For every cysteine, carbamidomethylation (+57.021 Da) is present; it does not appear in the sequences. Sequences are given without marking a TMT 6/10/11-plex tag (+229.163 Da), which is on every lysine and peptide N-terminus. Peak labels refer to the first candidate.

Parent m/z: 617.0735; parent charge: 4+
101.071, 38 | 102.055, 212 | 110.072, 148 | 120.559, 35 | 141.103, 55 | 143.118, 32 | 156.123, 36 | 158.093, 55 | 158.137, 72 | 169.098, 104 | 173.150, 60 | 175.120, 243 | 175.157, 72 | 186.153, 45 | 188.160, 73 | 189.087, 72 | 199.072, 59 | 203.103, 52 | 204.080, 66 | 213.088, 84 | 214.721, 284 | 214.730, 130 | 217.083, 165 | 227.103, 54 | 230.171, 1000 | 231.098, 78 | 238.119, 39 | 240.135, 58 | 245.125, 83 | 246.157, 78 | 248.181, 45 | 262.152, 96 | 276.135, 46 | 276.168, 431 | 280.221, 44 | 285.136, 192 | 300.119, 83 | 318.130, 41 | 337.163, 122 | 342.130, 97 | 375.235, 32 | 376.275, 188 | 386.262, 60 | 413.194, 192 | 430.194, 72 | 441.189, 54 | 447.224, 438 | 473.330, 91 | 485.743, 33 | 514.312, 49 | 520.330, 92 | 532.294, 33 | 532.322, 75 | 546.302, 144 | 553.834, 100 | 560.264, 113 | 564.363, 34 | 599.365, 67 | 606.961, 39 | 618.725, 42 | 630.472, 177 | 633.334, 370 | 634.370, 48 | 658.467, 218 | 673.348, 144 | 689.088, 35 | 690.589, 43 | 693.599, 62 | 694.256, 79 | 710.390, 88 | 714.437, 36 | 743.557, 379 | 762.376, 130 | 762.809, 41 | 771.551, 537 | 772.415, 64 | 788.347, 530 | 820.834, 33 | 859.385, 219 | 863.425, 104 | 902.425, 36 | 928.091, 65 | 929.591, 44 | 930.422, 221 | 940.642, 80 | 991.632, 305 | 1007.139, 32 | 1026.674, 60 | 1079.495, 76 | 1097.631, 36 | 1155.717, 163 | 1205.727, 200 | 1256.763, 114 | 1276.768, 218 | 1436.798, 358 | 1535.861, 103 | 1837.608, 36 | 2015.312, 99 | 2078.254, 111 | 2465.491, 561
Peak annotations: {"376.275": "y1 +K", "520.330": "y3 +GS", "634.370": "y4 +N", "991.632": "y5 +K", "553.834": "y6(2+) +D", "1205.727": "y7 +V", "1276.768": "y8 +A", "1436.798": "y9 +C", "1535.861": "y10 +V", "447.224": "b2 +GC", "788.347": "b5 +PED", "859.385": "b6 +A", "930.422": "b7 +A", "710.390": "y9-17(2+)", "902.425": "a7", "342.130": "internal PED", "102.055": "imm E", "230.171": "cleaved tag"}
Candidate sequences:
  GCPEDAAVCAVDKNGSK | very strong, 99%
PTMs: only the fixed ones | Chemical formula: C94[13C]12H176N25[15N]3O34S2 | Explained intensity: 34% | Bond coverage: 12 of 16 | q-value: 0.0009 | Species: Homo sapiens | Measured neutral mass: 2464.265 Da

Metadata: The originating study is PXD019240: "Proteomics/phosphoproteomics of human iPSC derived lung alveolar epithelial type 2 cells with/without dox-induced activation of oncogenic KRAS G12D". Organism: Homo sapiens. Recorded for this sample: strain: iPSC line with NKX2-1 GFP and SFTPC tdTomato reporters; material: iPSC-derived alveolar epithelial type 2 cells; genotype: doxycycline-inducible KRAS G12D in AAVS1; extract: whole proteome; tmt mix: doxycycline vs vehicle. The proteins underwent trypsin digestion. Spectra were acquired on Q Exactive HF-X. These are deconvoluted peaks, so an ion of higher charge, the precursor included, can appear at its 1+ m/z.